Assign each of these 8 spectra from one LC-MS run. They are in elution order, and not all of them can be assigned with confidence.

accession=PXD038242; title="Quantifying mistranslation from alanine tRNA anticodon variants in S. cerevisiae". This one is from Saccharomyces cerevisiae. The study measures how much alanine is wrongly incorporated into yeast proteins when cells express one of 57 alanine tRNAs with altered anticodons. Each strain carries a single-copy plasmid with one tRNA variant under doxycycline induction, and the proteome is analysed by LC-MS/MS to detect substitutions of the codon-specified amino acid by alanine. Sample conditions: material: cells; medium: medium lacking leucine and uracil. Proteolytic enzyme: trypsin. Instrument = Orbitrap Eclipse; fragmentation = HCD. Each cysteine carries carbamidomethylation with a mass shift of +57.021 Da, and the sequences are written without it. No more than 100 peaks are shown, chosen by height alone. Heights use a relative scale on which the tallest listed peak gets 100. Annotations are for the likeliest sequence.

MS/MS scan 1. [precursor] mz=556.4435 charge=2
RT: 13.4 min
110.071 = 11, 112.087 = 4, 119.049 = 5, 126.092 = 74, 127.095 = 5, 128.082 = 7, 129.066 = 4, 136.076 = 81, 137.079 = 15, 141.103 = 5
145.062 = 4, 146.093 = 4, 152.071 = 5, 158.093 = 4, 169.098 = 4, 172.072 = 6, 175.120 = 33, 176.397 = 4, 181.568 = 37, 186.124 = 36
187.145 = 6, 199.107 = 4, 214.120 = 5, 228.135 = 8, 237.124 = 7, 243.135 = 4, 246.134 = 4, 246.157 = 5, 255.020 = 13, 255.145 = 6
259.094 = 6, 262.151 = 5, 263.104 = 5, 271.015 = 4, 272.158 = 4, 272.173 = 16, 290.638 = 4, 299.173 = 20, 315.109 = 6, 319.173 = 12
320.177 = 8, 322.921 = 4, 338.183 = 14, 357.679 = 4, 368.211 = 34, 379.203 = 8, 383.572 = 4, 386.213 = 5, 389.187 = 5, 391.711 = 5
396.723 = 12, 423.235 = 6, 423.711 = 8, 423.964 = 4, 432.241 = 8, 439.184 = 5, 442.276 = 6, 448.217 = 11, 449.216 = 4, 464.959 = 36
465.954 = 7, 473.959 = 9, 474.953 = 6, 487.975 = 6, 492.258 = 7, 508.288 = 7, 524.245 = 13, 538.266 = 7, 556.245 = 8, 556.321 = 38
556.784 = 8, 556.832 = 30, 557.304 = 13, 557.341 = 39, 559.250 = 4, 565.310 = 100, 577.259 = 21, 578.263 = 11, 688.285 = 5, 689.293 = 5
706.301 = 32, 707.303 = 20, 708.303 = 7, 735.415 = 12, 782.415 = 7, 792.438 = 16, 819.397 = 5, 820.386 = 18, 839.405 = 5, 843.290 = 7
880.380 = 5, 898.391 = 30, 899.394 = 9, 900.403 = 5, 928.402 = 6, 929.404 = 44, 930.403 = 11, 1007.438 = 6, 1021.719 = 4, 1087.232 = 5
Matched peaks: none made
Top hit: no reliable match

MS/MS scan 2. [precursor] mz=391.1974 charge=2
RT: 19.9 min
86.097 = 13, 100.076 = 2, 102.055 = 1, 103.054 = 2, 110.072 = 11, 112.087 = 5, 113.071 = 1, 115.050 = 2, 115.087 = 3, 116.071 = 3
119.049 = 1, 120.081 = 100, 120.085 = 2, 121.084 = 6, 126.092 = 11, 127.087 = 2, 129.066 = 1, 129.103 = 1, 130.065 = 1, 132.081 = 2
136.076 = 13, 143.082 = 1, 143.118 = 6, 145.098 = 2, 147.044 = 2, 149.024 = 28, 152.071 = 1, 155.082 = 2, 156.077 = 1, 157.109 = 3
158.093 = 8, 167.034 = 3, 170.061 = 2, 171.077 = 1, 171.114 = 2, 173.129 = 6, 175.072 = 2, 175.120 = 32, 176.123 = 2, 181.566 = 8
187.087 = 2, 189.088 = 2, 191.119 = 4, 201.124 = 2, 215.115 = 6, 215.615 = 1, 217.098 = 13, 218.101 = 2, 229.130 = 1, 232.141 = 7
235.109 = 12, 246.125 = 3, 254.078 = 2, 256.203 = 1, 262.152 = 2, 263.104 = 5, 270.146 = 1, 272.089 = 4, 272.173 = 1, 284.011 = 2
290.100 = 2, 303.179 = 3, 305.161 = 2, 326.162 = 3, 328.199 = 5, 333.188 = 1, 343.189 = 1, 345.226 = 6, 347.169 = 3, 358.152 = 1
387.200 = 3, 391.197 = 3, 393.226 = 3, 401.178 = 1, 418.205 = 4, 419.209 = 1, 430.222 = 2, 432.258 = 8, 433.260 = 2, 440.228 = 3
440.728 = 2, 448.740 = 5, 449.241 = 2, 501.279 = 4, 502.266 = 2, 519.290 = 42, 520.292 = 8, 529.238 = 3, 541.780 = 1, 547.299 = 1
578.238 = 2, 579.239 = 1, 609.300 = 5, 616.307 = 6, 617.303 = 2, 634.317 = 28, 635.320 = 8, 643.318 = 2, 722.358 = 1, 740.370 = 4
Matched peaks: none made
Top hit: unknown
A peptide near this m/z would explain some peaks: SWRPPQAGDR (3+, m/z 390.53): 175.120 -> y1+, 347.169 -> y3+, 418.205 -> y4+, 430.222 -> b3+, 643.318 -> y6+, 740.370 -> y7+

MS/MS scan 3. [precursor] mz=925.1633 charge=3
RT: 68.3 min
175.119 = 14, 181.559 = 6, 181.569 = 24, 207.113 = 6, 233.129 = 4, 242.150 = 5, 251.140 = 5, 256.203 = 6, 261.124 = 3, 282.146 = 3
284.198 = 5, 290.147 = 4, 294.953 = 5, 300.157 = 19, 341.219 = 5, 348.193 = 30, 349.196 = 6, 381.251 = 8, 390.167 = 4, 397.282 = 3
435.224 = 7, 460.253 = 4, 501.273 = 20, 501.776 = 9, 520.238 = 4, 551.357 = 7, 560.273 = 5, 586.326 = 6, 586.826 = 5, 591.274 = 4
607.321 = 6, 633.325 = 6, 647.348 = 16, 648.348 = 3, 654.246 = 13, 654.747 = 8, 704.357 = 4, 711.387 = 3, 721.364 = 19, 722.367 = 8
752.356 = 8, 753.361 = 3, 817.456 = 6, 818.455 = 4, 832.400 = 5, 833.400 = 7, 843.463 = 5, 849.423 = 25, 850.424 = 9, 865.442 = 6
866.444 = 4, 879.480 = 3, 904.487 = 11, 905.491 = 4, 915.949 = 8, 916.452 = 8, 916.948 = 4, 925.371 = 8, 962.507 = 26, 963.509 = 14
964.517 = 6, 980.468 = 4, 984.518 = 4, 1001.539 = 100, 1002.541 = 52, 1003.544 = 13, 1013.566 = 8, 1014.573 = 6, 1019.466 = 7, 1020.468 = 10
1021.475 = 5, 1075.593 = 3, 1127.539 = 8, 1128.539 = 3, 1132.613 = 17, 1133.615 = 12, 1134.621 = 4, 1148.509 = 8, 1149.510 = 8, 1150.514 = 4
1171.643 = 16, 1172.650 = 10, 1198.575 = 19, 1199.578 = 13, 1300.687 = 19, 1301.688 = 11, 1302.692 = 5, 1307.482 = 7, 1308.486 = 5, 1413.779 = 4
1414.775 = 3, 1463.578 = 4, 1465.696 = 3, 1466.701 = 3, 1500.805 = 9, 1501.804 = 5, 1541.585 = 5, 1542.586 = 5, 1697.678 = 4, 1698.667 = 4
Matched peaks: none made
Top hit: unknown

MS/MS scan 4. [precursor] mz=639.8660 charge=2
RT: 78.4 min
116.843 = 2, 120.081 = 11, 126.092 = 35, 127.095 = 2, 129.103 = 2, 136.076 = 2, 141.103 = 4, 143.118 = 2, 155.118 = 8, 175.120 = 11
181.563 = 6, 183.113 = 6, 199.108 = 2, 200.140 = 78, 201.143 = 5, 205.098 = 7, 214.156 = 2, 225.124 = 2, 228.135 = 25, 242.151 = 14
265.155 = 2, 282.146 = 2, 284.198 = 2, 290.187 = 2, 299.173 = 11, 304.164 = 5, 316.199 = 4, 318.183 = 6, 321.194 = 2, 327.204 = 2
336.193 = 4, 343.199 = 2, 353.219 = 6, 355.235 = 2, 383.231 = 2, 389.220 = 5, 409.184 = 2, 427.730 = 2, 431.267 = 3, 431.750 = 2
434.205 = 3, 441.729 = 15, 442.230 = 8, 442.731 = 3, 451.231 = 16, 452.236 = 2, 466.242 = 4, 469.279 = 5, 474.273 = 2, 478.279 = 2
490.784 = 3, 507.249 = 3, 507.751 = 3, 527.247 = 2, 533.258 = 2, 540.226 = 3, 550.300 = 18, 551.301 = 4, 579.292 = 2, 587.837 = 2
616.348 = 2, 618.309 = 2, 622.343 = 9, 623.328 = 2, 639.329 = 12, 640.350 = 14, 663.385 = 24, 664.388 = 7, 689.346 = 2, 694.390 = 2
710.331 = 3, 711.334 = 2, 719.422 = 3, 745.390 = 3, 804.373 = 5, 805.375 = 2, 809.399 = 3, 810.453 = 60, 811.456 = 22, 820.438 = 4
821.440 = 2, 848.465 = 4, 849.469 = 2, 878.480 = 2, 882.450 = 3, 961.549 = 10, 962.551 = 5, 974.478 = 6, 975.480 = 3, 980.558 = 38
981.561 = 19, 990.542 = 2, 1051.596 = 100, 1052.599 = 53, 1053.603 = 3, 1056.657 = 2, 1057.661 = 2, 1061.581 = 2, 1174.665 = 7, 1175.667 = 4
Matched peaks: none made
Top hit: no confident match

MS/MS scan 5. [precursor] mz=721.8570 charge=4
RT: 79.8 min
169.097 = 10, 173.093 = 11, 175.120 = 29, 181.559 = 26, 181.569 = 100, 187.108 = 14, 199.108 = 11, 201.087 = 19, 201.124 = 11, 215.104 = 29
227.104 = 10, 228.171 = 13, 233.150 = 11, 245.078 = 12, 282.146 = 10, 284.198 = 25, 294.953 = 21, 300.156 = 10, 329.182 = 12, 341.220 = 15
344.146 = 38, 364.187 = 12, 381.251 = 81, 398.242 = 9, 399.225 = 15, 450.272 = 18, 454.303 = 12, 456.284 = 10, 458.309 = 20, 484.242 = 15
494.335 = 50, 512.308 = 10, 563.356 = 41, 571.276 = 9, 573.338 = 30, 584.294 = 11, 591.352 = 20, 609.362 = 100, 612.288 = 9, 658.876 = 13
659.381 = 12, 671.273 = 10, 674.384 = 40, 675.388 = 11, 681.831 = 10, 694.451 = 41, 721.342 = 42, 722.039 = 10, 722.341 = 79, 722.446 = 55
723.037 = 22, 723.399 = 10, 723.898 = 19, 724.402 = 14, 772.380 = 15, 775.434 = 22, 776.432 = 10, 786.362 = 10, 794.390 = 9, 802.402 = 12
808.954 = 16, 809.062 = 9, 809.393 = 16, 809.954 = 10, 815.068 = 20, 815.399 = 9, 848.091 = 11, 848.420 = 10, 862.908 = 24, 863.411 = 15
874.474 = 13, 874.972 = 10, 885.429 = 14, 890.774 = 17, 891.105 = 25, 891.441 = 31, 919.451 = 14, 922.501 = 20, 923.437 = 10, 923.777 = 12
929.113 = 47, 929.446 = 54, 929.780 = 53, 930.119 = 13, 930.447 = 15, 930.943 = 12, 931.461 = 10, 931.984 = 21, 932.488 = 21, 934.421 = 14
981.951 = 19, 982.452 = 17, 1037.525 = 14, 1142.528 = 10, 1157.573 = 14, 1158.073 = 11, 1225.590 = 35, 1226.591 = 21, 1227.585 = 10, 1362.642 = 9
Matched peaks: none made
Top hit: none found

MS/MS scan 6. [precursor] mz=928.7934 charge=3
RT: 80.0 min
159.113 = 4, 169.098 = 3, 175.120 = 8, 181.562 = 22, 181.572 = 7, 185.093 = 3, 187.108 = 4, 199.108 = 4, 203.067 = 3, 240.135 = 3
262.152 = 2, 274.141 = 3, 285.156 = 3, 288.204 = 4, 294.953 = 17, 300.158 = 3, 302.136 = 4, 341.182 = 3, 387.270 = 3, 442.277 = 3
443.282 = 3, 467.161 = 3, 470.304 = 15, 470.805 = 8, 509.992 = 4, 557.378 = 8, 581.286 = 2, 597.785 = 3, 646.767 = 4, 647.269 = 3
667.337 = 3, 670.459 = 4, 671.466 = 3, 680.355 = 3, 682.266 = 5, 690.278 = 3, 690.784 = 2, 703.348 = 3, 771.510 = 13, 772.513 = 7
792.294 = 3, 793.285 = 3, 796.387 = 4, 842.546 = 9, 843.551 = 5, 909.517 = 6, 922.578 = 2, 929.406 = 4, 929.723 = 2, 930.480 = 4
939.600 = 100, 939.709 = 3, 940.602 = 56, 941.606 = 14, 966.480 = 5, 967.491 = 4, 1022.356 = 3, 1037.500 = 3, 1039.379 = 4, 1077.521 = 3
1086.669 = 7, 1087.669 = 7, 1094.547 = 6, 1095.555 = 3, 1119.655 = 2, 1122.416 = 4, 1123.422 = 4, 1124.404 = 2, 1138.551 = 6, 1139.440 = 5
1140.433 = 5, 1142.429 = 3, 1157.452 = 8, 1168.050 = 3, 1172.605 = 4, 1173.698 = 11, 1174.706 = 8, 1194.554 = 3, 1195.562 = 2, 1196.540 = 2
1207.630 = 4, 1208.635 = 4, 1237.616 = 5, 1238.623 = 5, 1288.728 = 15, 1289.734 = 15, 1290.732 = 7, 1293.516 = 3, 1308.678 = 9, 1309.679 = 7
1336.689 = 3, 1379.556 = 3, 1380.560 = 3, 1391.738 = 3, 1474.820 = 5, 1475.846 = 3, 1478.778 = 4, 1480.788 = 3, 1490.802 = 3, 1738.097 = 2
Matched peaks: none made
Top hit: not identified

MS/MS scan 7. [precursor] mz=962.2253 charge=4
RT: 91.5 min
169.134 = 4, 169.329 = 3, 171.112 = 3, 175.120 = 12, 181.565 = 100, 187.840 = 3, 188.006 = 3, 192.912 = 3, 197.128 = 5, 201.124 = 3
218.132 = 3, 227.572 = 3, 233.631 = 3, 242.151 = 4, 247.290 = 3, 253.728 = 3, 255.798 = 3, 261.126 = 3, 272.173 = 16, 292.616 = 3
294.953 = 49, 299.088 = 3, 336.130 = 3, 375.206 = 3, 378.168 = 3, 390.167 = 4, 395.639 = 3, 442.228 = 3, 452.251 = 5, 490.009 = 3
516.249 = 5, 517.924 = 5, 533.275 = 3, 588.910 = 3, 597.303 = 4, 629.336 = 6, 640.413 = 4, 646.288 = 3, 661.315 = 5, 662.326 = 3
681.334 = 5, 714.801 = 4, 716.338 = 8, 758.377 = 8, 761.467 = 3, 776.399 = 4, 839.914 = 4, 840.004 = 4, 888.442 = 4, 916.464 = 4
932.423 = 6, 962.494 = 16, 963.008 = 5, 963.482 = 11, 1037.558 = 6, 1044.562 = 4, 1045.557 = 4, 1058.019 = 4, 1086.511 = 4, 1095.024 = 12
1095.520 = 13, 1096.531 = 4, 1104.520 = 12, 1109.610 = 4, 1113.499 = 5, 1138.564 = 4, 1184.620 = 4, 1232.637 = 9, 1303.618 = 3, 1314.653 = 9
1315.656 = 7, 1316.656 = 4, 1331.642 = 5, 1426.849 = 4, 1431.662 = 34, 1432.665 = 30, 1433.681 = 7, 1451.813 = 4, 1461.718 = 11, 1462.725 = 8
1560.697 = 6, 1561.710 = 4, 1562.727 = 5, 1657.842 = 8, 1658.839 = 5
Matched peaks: 175.120 -> y1+, 242.151 -> b2+, 390.167 -> int. M[+15.9949]IE, 452.251 -> int. PVPGT, 516.249 -> int. PGTLM[+15.9949], 629.336 -> int. PGTLM[+15.9949]I, 661.315 -> y5+, 716.338 -> y12++, 888.442 -> y7+, 932.423 -> b8+, 1086.511 -> y9-H2O+, 1095.024 -> y19++, 1095.520 -> y19++ isotope, 1104.520 -> y9+, 1113.499 -> b10-NH3+, 1314.653 -> b12+, 1315.656 -> b12+ isotope, 1316.656 -> b12+ 2nd isotope, 1431.662 -> y12+, 1432.665 -> y12+ isotope, 1433.681 -> y12+ 2nd isotope, 1461.718 -> b13+, 1462.725 -> b13+ isotope, 1560.697 -> y13+, 1561.710 -> y13+ isotope, 1657.842 -> b15+, 1658.839 -> b15+ isotope
Top hit: LQDYGFHAPTLAFPVPGTLM[+15.9949]IEPTESENLEELDR
Posterior probability: 90%
Precursor mass error: +5.6 ppm; Share of listed intensity explained: 38%

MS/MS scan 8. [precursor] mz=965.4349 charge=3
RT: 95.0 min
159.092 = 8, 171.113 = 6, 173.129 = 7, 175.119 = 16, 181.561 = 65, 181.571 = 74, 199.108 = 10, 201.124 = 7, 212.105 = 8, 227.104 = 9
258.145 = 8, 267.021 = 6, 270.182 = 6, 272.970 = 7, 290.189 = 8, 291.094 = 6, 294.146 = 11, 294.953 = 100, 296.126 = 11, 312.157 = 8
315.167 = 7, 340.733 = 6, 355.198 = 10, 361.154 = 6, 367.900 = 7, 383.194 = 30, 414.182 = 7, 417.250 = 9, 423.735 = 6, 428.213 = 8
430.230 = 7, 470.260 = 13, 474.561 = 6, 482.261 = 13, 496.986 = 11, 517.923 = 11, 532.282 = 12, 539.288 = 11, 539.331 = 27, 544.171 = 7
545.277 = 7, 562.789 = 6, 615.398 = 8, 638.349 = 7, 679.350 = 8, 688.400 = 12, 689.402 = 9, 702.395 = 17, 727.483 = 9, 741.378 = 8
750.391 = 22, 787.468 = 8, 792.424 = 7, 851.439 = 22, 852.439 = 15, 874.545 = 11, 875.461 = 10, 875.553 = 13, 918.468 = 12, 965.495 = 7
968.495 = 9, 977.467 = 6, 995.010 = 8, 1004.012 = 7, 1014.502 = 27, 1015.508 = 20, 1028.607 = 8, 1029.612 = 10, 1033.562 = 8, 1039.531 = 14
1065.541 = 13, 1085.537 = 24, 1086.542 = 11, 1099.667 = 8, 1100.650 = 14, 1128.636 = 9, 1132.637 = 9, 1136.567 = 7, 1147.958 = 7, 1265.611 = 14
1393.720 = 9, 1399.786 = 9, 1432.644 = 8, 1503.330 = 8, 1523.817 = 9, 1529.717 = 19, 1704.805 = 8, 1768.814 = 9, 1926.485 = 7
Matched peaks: 159.092 -> Imm-W, 173.129 -> a2+, 175.119 -> y1+, 201.124 -> b2+, 361.154 -> b3+, 414.182 -> b4-H2O+, 532.282 -> y4+, 545.277 -> b5+, 679.350 -> y5+, 750.391 -> y6+, 851.439 -> y7+, 852.439 -> y7+ isotope, 1014.502 -> y8+, 1015.508 -> y8+ isotope, 1085.537 -> y9+, 1086.542 -> y9+ isotope, 1432.644 -> y12+, 1529.717 -> y13+
Top hit: SICALGEFADWDPESMAYTAFQTQR
Posterior probability: 99%
Precursor mass error: +4.9 ppm; Share of listed intensity explained: 22%